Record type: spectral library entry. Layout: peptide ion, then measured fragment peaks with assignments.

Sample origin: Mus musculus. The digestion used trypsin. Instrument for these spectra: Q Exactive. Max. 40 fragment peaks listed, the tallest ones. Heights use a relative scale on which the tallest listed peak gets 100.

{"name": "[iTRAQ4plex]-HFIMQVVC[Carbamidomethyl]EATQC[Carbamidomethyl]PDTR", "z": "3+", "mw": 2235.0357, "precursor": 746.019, "data": [[101.0710,11,"immonium Q"],[110.0710,39,"immonium H"],[120.0810,22,"immonium F"],[133.0430,16,"immonium C(cam)"],[136.0760,21],[145.1080,40,"whole tag"],[159.0920,15],[163.1190,22],[175.1190,49,"y1"],[230.1970,9],[258.1930,19],[260.1060,10,"internal MQ"],[262.0850,9,"internal C[Carbamidomethyl]E-28"],[263.1380,10],[274.1510,9],[276.1660,100,"y2"],[282.1680,14,"b1"],[290.0800,18,"internal C[Carbamidomethyl]E"],[291.2150,35],[357.2630,8],[361.1180,13,"internal C[Carbamidomethyl]EA"],[401.2130,31,"b5^2"],[429.2370,31,"b2"],[471.2200,13,"y4-17"],[485.3200,10],[488.2460,24,"y4"],[542.3210,51,"b3"],[648.2780,23,"y5"],[673.3600,42,"b4"],[690.3880,9],[776.3310,14,"y6"],[801.4200,67,"b5"],[870.5200,9],[877.3830,27,"y7"],[900.4890,28,"b6"],[948.4200,21,"y8"],[985.5450,10],[1077.4620,11,"y9"],[1237.4910,19,"y10"],[1346.7300,15]]}
Confidence in the match: very high, 99%

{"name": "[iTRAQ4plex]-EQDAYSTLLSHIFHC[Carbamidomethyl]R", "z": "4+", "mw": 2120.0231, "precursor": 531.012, "data": [[110.0710,28,"immonium H"],[120.0810,70,"immonium F"],[136.0760,100,"immonium Y"],[145.1080,21,"whole tag"],[159.0910,14],[175.1190,24,"y1"],[187.1440,14,"internal TL-28"],[215.1390,9,"internal TL"],[225.0980,13,"internal SH"],[246.1560,10,"a1"],[258.1930,11],[274.1520,10,"b1"],[284.1600,13],[291.2140,17],[338.1820,12,"internal LSH"],[357.2610,10],[402.2100,14,"b2"],[405.2570,14],[413.2700,24],[435.2120,12,"y6^2"],[472.2080,14,"y3"],[478.7290,20,"y7^2"],[481.7600,9],[504.3290,31],[512.3400,9],[517.2370,88,"b3"],[535.2690,15,"y8^2"],[588.2750,70,"b4"],[619.2760,52,"y4"],[685.8530,11,"y11^2"],[732.3600,38,"y5"],[751.3320,10,"b5"],[802.5040,11],[815.4750,15],[865.4570,13],[869.4200,19,"y6"],[915.5840,17],[956.4500,32,"y7"],[962.5140,11],[1069.5330,11,"y8"]]}
Confidence in the match: very high, 99%

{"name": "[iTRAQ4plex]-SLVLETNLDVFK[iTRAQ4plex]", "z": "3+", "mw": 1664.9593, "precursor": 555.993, "data": [[102.0550,22,"immonium E"],[110.0710,61],[120.0810,93,"immonium F"],[136.0760,54],[145.1080,45,"whole tag"],[159.0920,18],[169.1340,17],[175.1190,35],[179.0480,13],[216.0980,21,"internal TN"],[226.0820,18],[232.1410,16,"b1"],[246.1570,20],[258.1930,16],[260.1690,17],[276.1010,22],[291.2150,100,"y1"],[345.2260,41,"b2"],[416.2990,18,"a3"],[422.2790,16],[438.2830,90,"y2"],[443.2740,22],[444.2940,70,"b3"],[457.2890,41],[470.3450,13],[492.2950,16],[519.2670,14],[519.3310,26],[533.3160,17],[537.3520,33,"y3"],[560.8010,17],[569.3050,25],[588.3320,23],[630.3230,19],[634.2950,55],[652.3790,40,"y4"],[686.4230,33,"b5"],[687.3970,14],[769.4590,17,"b6-18"],[925.4180,15]]}
Confidence in the match: very high, 99%

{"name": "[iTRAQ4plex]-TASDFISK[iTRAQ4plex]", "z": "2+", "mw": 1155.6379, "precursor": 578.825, "data": [[110.0710,4],[120.0810,6,"immonium F"],[145.1080,25,"whole tag"],[163.1180,3],[175.1190,4],[218.1610,28,"a1"],[228.1820,6],[246.1570,22,"b1"],[274.1030,5,"internal ASD"],[291.2150,53,"y1"],[317.1940,7,"b2"],[350.1350,5,"internal SDF"],[360.2370,7,"y2-18"],[375.1510,5],[376.2290,4,"a3"],[378.2470,100,"y2"],[386.2160,8,"b3-18"],[393.1770,4],[404.2280,7,"b3"],[404.2990,6],[405.3020,10],[421.1730,3,"internal ASDF"],[491.3320,30,"y3"],[494.2250,4],[501.2430,7,"b4-18"],[504.2100,4],[519.2530,70,"b4"],[522.2190,4],[569.8220,8,"prec-18^2"],[638.3290,9,"a5"],[638.4000,50,"y4"],[666.3230,28,"b5"],[751.4110,4,"a6"],[753.4280,13,"y5"],[779.4060,8,"b6"],[840.4590,20,"y6"],[911.4970,25,"y7"],[994.5340,10],[1011.5430,4],[1012.5440,58]]}
Confidence in the match: very high, 99%